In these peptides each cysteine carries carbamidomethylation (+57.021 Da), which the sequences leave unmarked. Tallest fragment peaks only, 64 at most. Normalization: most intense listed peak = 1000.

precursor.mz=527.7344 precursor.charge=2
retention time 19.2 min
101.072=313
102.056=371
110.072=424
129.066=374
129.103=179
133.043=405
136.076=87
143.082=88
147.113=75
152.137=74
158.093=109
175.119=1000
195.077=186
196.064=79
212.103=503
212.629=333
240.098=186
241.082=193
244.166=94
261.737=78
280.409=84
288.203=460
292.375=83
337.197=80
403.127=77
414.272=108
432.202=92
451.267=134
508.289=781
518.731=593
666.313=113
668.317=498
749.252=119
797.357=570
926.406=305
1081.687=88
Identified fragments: 175.119 [y1], 288.203 [y2], 451.267 [y3], 508.289 [y4], 668.317 [y5], 797.357 [y6], 926.406 [y7], 158.093 [y1-NH3], 240.098 [b2-H2O], 241.082 [b2-NH3], 749.252 [b6-H2O], 101.072 [a1], 518.731 [parent-H2O^2+], 102.056 [E immonium], 133.043 [C(cam) immonium], 136.076 [Y immonium]
Rank 1: QEECGYLR
Reliability: secure
Modifications: only the fixed ones
Elemental formula: C43H67N13O16S
Calculated mass: 1053.4549 Da
Precursor mass error: -0.7 ppm
Explained intensity: 66%
Backbone bonds with an ion: 7 of 7
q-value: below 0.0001
Source protein: Neurofilament heavy polypeptide (NEFH, P12036)
Organism: Homo sapiens
Peptide ends: one end was not made by the enzyme
Residues the ladder does not order: none

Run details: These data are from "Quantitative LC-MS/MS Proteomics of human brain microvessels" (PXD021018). The sample was sourced from Homo sapiens. Conditions of this sample: material: brain microvessels; extract: tryptic peptides (FASP). Digestion: trypsin. Spectra were acquired by HCD fragmentation; the instrument was Q Exactive HF.